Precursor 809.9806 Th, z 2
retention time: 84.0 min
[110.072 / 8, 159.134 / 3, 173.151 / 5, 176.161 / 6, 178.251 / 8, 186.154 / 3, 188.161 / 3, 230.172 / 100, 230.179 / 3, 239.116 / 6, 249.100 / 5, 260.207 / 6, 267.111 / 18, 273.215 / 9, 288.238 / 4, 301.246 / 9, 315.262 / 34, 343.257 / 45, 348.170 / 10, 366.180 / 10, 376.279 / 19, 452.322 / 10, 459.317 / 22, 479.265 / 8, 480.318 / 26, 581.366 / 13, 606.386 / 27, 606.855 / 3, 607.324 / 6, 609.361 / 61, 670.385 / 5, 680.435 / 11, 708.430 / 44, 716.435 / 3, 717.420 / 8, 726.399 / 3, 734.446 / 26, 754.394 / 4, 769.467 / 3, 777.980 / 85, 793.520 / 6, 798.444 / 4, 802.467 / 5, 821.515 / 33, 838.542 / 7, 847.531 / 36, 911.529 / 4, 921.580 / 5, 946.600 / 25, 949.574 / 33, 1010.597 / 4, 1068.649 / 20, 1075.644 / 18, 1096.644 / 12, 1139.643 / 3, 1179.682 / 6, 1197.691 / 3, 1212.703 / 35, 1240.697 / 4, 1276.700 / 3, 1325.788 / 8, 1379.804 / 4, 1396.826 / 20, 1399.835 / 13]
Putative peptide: [TMT6plex]-IHEVLQFM[Oxidation]K[TMT6plex]
Probability correct: 99%
Chemical formula: C69[13C]8H125N15[15N]2O18S
Precursor error: +9.1 ppm
Share of listed intensity explained: 82%
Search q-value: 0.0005
Source protein: Methylenetetrahydrofolate reductase (Dhaf_0077, B8FY41)
Protein positions: 207-215
Species: Desulfitobacterium hafniense
Precursor neutral mass: 1617.947 Da
Order taken from the database: none
Assigned peaks:
- 376.279: y1 +K[TMT6plex]
- 670.385: y3 +FM[Oxidation]
- 798.444: y4 +Q
- 911.529: y5 +L
- 1010.597: y6 +V
- 1139.643: y7 +E
- 1276.700: y8 +H
- 343.257: b1 +[TMT6plex]-I
- 480.318: b2 +H
- 609.361: b3 +E
- 708.430: b4 +V
- 821.515: b5 +L
- 949.574: b6 +Q
- 1096.644: b7 +F
- 459.317: y2-64
- 606.386: y3-64
- 734.446: y4-64
- 847.531: y5-64
- 946.600: y6-64
- 1075.644: y7-64
- 1212.703: y8-64
- 1179.682: b8-64
- 315.262: a1
- 452.322: a2
- 581.366: a3
- 680.435: a4
- 793.520: a5
- 921.580: a6
- 1068.649: a7
- 777.980: precursor-64(2+)
- 348.170: internal-HEV-18
- 366.180: internal-HEV
- 479.265: internal-HEVL
- 110.072: immonium H
- 230.172: cleaved tag

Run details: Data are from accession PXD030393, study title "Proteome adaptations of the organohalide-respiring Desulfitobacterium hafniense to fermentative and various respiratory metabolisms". The sample is from Desulfitobacterium hafniense DCB-2. Sample details: strain: DCB-2; material: cells; extract: OFF-Gel peptide fraction; fraction: 09. The proteins underwent trypsin digestion. Run on Orbitrap Fusion Lumos, fragmented with HCD.